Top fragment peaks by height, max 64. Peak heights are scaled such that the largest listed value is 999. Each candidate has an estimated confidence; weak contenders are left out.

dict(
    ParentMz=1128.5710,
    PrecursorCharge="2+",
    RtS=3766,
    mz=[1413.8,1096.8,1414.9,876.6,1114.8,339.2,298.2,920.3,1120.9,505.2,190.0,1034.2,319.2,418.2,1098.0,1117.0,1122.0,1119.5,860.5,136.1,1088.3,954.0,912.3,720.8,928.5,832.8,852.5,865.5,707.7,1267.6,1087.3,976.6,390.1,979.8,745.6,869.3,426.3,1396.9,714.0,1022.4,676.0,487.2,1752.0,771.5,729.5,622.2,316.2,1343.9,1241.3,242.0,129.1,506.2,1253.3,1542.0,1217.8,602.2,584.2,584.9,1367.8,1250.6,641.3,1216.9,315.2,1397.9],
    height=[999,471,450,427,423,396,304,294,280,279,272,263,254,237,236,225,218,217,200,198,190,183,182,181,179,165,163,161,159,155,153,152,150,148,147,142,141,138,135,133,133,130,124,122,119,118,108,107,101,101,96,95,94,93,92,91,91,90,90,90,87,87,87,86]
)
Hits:
  (+42.01)-M(+15.99)EVSPLQPVNENMQVNKIK (0.99)
Chemical formula: C96H162N26O32S2
Monoisotopic mass: 2255.1290 Da
Error: -0.7 ppm
Intensity explained: 43%
Bonds covered: 10 of 18
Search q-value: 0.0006
Taxon: Homo sapiens
Measured neutral mass: 2255.127 Da
Annotated peaks: 729.5 = y6; 860.5 = y7 +M; 1217.8 = y10 +NEN; 1413.8 = y12 +PV; 707.7 = y12 2+; 771.5 = y13 2+ +Q; 1752.0 = y15 +PL; 876.6 = y15 2+; 920.3 = y16 2+ +S; 1034.2 = y18 2+ +EV; 190.0 = b1 +(+42.01)-M(+15.99); 319.2 = b2 +E; 418.2 = b3 +V; 505.2 = b4 +S; 602.2 = b5 +P; 129.1 = y1-H2O; 487.2 = b4-H2O; 584.2 = b5-H2O; 1022.4 = b9-NH3; 390.1 = a3; 1119.5 = parent-H2O 2+; 506.2 = b4 isotope; 1414.9 = y12 isotope

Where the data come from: This sample is of Homo sapiens origin. Cleavage enzyme: trypsin. Fragmentation was carried out by HCD, with Orbitrap Fusion as the instrument. Fragment masses are of low resolution, good to about 0.5 m/z.